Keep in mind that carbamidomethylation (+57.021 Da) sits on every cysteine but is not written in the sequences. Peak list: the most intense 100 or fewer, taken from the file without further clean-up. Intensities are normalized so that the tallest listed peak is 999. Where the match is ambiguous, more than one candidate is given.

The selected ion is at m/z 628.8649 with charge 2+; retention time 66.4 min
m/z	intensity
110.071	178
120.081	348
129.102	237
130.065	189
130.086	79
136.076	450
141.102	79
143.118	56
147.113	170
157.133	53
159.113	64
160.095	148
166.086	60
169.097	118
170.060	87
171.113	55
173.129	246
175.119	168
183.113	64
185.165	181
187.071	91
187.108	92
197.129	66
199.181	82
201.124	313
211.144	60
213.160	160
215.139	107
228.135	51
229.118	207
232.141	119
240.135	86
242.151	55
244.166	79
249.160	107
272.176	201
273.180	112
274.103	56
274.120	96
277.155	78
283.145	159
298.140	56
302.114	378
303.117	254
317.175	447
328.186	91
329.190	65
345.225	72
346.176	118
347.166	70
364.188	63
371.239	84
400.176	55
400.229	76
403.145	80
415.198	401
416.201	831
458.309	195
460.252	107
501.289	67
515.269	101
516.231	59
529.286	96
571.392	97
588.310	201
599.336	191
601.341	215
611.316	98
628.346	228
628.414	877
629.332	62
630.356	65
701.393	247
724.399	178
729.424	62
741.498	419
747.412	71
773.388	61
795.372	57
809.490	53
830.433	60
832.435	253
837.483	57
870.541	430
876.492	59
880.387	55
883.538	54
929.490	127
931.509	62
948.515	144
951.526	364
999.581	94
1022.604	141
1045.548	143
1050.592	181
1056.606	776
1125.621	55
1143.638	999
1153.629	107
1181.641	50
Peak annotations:
175.119	y1 +R
232.141	y2 +G
345.225	y3 +I
458.309	y4 +L
571.392	y5 +I
741.498	y7 +LG
870.541	y8 +E
999.581	y9 +E
1056.606	y10 +G
1143.638	y11 +S
201.124	b2 +IS
516.231	b5 +GEE
1125.621	y11-H2O
183.113	b2-H2O
240.135	b3-H2O
173.129	a2
274.103	int(SGE)
403.145	int(SGEE)
Peptide: ISGEELGILIGR, secure
PTMs: none; Molecular formula: C55H97N15O18; Matched intensity: 26%; Backbone bonds with an ion: 10 of 11; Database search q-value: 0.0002; Cleavage: one end was not made by the enzyme; Stretches of unproven order: L6-G7

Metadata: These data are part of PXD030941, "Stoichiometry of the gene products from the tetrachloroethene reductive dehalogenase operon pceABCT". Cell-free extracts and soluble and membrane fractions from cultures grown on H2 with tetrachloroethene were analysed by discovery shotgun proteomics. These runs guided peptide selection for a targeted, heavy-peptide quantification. The proteins had been digested by trypsin. Mass spectrometer used: Orbitrap Exploris 480.